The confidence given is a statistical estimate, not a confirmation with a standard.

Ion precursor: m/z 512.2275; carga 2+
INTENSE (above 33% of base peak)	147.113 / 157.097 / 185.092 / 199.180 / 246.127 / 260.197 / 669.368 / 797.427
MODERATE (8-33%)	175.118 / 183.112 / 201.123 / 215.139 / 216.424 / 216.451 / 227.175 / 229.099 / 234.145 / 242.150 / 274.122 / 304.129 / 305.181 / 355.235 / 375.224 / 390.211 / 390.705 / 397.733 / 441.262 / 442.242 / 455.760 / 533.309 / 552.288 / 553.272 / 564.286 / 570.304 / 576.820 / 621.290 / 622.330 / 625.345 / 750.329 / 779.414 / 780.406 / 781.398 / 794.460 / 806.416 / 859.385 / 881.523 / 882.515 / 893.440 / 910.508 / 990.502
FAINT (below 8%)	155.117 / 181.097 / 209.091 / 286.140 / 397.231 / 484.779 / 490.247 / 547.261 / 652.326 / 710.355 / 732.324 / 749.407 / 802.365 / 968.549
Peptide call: C(+57.02)LEMDVEK
Reliability: 99%
Modifications: carbamidomethylation on C1; Explained intensity: 16%; Backbone bonds with an ion: 5 of 7; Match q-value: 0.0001; Observed mass: 1022.440 Da; Stretches of unproven order: C1-L2, V6-E7
Labelled peaks: y1 147.11, y3 375.22, y4 490.25, y5 621.29, y6 750.33, b2 274.12, y6-H2O 732.32, a2 246.13

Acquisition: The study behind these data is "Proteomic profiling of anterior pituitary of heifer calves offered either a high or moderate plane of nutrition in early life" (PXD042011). The sample was prepared from Bos taurus. Experimental condition: material: anterior pituitary; treatment: high plane of nutrition; time: 21 weeks of age. The sample was digested using trypsin. Mass spectrometer: Q Exactive HF. Fragmentation method: HCD.